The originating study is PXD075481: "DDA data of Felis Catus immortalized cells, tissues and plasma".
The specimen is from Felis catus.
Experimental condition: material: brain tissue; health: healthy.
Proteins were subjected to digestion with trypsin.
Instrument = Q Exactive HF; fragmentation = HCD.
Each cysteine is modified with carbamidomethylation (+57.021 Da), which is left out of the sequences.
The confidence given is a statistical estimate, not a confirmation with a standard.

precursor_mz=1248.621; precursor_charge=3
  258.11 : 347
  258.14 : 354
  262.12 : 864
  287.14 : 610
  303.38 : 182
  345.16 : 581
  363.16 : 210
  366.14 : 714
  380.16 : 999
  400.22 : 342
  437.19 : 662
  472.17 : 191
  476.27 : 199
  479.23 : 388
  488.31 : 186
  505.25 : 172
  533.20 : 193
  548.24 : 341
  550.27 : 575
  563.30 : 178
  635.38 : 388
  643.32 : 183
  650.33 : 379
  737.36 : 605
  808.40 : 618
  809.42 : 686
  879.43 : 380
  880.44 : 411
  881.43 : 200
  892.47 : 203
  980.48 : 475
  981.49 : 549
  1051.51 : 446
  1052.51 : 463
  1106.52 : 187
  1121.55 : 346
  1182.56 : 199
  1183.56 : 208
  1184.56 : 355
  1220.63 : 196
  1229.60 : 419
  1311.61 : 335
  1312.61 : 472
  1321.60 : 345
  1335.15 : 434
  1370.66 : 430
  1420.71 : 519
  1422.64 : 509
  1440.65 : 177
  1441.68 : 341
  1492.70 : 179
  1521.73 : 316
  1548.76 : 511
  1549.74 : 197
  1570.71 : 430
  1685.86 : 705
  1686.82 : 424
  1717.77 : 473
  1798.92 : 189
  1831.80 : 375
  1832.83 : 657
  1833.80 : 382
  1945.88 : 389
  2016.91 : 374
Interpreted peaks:
| m/z | ion |
|---|---|
| 262.12 | b2 |
| 1685.86 | y14 |
| 345.16 | b3-H2O |
| 1420.71 | y12 |
| 1548.76 | y13 |
| 1335.15 | y24++ |
| 1370.66 | y25++ |
| 1945.88 | b19 |
| 635.38 | y5 |
| 548.24 | b5 |
| 363.16 | b3 |
| 892.47 | y7 |
| 1220.63 | y10 |
| 472.17 | internal PDGSD |
| 1798.92 | y15 |
| 488.31 | y4 |
| 643.32 | b6-H2O |
| 1492.70 | y27++ |
Proposed peptide: NFTQGLVEDAPDGSDASQLLHQAEVTQQEFLEVK - 0.90
Mods: none; Chemical formula: C162H251N43O59; Calculated mass: 3742.7962 Da; Bond coverage: 14 of 33; From protein: Microtubule actin crosslinking factor 1 (MACF1, A0ABI8AGN4); Measured neutral mass: 3742.841 Da; Order taken from the database: N1-F2, Q4-G5, L6-V7, E8-D9, P11-L19, A23-E24, V25-Q27, Q28-E29, L31-K34